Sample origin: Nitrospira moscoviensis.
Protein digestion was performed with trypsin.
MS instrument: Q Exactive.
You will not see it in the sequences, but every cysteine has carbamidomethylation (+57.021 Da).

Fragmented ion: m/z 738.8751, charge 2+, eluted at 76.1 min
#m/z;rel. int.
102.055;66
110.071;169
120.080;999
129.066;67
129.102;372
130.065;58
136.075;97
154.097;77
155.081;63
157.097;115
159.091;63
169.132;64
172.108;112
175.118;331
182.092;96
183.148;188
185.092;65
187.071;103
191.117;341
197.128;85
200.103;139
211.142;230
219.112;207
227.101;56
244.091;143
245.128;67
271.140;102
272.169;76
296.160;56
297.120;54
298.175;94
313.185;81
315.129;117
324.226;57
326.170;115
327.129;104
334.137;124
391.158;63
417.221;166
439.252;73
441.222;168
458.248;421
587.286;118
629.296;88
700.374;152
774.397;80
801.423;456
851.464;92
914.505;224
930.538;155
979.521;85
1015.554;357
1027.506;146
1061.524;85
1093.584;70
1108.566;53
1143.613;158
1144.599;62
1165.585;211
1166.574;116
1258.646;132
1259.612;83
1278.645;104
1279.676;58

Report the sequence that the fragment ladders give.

Charge 2+ and m/z 738.8751 put the neutral mass of the precursor at 1475.736 Da.

From a start of water plus a proton (19.018), the y ions read from the C-terminal end:
y1 175.118: +156.100 = R
y3 458.248: +283.130 = a gap, perhaps P + W
y4 587.286: +129.038 = E
y5 700.374: +113.088 = L/I
y6 801.423: +101.049 = T
y7 914.505: +113.082 = L/I
y8 1015.554: +101.049 = T
y? 1143.613: +128.059 = a gap, perhaps Q, or A + G
y? 1258.646: +115.033 = D
Final y -> MH+: 218.10 = a gap, perhaps A + F

Here is the b series, read from the N-terminus and starting from a proton (1.007):
b2 219.112: +218.105 = a gap, perhaps A + F
b3 334.137: +115.025 = D
b4 391.158: +57.021 = G

From b 391.158, y 1015.554 and the neutral mass: 71.04 = A

Reading, N- to C-terminus: <218.105>DGATLTLE<283.130>R (unresolved stretches are given as masses). Read L as L or I.

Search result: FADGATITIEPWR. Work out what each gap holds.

- FA: calculated 218.106, observed 218.105
- PW: calculated 283.132, observed 283.130
Whole peptide: calculated 1475.741 Da, measured 1475.736.

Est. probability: 0.99
Labelled peaks: 175.118 y1; 458.248 y3; 587.286 y4; 700.374 y5; 801.423 y6; 914.505 y7; 1015.554 y8; 1143.613 y10; 1258.646 y11; 219.112 b2; 334.137 b3; 391.158 b4; 441.222 y3-NH3; 191.117 a2; 129.066 internal GA; 187.071 internal AD; 227.101 internal EP; 244.091 internal ADG; 315.129 internal ADGA; 102.055 imm. E; 120.080 imm. F; 159.091 imm. W